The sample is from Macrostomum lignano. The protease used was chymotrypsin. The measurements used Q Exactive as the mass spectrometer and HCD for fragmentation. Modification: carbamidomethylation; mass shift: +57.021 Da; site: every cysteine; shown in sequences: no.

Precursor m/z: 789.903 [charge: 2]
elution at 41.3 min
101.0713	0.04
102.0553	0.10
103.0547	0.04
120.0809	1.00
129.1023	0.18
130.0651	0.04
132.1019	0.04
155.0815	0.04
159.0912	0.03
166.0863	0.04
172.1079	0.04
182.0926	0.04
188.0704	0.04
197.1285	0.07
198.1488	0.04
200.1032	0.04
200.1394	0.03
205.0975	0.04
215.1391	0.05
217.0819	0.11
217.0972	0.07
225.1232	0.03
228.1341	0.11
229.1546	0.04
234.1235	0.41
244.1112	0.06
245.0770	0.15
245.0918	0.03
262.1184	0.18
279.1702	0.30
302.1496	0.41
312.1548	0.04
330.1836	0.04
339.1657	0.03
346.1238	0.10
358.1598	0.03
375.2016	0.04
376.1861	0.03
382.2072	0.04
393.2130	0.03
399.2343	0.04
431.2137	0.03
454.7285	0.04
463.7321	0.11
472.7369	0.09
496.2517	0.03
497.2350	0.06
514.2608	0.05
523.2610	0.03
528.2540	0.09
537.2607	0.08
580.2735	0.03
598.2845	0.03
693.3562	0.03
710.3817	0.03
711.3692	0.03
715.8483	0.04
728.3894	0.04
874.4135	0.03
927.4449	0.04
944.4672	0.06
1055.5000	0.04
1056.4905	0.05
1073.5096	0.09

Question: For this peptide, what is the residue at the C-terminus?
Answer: Residue: leucine or isoleucine (L/I).

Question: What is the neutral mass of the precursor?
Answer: The neutral mass is 1577.791 Da, from (m/z − 1.00728) × 2.

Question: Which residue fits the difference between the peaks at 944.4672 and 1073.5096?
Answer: The peaks are 129.0424 apart, matching glutamate (E) with residue mass 129.0426.

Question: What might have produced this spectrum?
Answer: QAKADTLTDEINFL (99%)

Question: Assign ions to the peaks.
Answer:
- imm(F), 120.0809
- internal-NF-CO, 234.1235
- y2, 279.1702
- internal-NF, 262.1184
- internal-DE, 245.0770
- internal-DT, 217.0819
- b9-H2O 2+, 463.7321
- internal-IN, 228.1341
- internal-TDE, 346.1238
- imm(E), 102.0553
- b10, 1073.5096
- b9 2+, 472.7369
- b10-H2O 2+, 528.2540
- b10 2+, 537.2607
- internal-TL-H2O, 197.1285
- b5-NH3, 497.2350
- b9, 944.4672
- b10-NH3, 1056.4905
- internal-TL, 215.1391
- b5, 514.2608
- y3-H2O, 375.2016
- b10-H2O, 1055.5000
- b2-H2O, 182.0926
- b4-NH3, 382.2072
- y1, 132.1019
- b4, 399.2343
- b9-NH3, 927.4449
- a2, 172.1079
- b7, 728.3894
- a1, 101.0713
- b13-NH3 2+, 715.8483
- b2, 200.1032
- b6-NH3, 598.2845
- b7-H2O, 710.3817
- b7-NH3, 711.3692
- b5-H2O, 496.2517
- internal-DEI, 358.1598
- internal-AK, 200.1394
- y3, 393.2130
- internal-DTLT, 431.2137
- y3-NH3, 376.1861